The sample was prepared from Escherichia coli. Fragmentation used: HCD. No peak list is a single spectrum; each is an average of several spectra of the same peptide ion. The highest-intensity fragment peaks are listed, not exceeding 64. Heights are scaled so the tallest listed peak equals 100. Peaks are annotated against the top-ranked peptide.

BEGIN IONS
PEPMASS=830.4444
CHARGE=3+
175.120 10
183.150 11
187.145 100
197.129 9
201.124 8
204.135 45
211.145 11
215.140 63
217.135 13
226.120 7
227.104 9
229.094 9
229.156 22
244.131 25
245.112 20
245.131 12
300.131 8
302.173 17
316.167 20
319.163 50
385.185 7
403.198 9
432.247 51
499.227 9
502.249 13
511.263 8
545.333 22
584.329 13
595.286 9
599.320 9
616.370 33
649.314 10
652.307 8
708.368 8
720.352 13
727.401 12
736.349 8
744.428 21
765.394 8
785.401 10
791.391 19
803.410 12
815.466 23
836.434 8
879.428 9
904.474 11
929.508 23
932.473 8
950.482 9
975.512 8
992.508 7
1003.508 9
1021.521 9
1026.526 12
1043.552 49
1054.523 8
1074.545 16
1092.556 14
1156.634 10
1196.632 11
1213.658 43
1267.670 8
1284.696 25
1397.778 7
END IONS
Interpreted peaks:
- y(2), 204.14
- y(3), 319.16
- y(4), 432.25
- y(5), 545.33
- y(6), 616.37
- y(7), 744.43
- y(8), 815.47
- y(9), 929.51
- y(10), 1043.55
- y(11), 1156.63
- y(12), 1213.66
- y(13), 1284.70
- y(14), 1397.78
- b(2), 215.14
- b(3), 302.17
- b(7), 803.41
- b(8), 950.48
- b(9), 1021.52
- b(10), 1092.56
- y(7)-NH3, 727.40
- y(10)-NH3, 1026.53
- y(12)-NH3, 1196.63
- y(13)-NH3, 1267.67
- b(2)-H2O, 197.13
- b(6)-H2O, 599.32
- b(7)-H2O, 785.40
- b(8)-H2O, 932.47
- b(9)-H2O, 1003.51
- b(10)-H2O, 1074.55
- a(2), 187.15
- internal LS, 201.12
- internal PF-CO, 217.14
- internal NN, 229.09
- internal PF, 245.13
- internal NNA, 300.13
- internal PFA, 316.17
- internal NAQA, 385.19
- internal SPFA, 403.20
- internal PFAW, 502.25
- internal PFAWF, 649.31
- internal PFAWFA, 720.35
Possible identities:
- TLSPFAWFAALAGINNAQAIIDGK (99%)
Mods: none; Theoretical neutral mass: 2488.3114 Da; Backbone bonds with an ion: 18 of 23; Protein match: Periplasmic murein peptide-binding protein MppA (mppA, P77348); Residues: 127-150; Organism: Escherichia coli; Order taken from the database: T1-L2, P4-W7, G23-K24